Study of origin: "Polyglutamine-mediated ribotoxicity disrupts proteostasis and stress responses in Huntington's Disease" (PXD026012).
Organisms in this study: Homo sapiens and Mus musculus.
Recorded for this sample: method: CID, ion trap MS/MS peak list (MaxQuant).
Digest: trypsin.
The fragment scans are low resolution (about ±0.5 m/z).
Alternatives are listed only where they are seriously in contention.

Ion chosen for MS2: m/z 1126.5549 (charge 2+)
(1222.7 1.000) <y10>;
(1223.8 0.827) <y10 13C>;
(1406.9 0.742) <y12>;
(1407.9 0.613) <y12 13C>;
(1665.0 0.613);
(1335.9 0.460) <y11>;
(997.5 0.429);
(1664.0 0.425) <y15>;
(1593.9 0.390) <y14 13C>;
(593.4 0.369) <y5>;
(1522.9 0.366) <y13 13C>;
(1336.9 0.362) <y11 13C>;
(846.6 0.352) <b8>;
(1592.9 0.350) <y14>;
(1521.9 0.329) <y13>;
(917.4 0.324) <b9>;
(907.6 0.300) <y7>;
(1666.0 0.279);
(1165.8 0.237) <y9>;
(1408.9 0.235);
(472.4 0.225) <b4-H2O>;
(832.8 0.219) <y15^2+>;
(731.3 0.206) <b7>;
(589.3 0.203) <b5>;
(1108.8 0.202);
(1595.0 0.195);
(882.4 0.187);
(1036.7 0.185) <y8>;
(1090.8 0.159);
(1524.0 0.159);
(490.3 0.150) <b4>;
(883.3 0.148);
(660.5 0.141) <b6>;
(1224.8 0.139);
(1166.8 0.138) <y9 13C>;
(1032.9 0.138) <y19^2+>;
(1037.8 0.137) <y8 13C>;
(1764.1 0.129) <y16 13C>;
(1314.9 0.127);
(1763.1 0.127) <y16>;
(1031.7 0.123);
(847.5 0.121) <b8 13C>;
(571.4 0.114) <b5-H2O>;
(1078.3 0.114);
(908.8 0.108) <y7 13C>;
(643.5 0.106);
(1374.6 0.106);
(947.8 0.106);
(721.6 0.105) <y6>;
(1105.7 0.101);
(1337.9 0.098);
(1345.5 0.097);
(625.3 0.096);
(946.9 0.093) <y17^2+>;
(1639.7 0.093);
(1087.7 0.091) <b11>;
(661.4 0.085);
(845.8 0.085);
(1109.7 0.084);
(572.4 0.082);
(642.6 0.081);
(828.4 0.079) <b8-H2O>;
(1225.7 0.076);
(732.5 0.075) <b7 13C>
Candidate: M(cam)ATEVAADALGEEWKGYVVR [possible]; else (cam)-MATEVAADALGEEWKGYVVR [possible]